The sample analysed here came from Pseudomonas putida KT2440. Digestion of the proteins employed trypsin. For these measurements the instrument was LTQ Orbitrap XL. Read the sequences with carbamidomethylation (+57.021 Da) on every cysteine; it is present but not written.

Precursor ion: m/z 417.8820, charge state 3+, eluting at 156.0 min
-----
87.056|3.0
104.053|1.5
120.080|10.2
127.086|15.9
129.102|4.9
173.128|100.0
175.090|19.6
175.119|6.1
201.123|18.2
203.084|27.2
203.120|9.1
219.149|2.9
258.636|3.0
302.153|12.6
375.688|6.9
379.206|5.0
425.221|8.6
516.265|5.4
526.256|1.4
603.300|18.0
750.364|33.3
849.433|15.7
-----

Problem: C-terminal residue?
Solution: Arginine, R.

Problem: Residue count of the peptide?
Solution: The peptide has 11 residues.

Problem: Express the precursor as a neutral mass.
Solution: The m/z less the proton mass (1.00728), all multiplied by 3, is 1250.624 Da.

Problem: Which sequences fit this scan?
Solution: SLAMVFSHGFR (99%)

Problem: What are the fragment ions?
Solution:
m/z 173.128: a2
m/z 750.364: y6
m/z 203.084: internal-AM
m/z 175.090: internal-AM-CO
m/z 201.123: b2
m/z 603.300: y5
m/z 849.433: y7
m/z 302.153: y5 2+
m/z 120.080: imm F
m/z 425.221: y7 2+
m/z 375.688: y6 2+
m/z 175.119: y1
m/z 516.265: y4
m/z 379.206: y3
m/z 258.636: y4 2+
m/z 104.053: imm M
m/z 526.256: y9 2+

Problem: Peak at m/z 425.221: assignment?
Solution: Ion y7 2+ is the peak at m/z 425.221: the last 7 residues (VFSHGFR), charge 2+.

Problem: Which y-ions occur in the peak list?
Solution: y1, y3, y4, y5, y6, y7 and y9.

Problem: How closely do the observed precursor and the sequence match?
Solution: Calculated m/z: 417.8816; error: +0.9 ppm.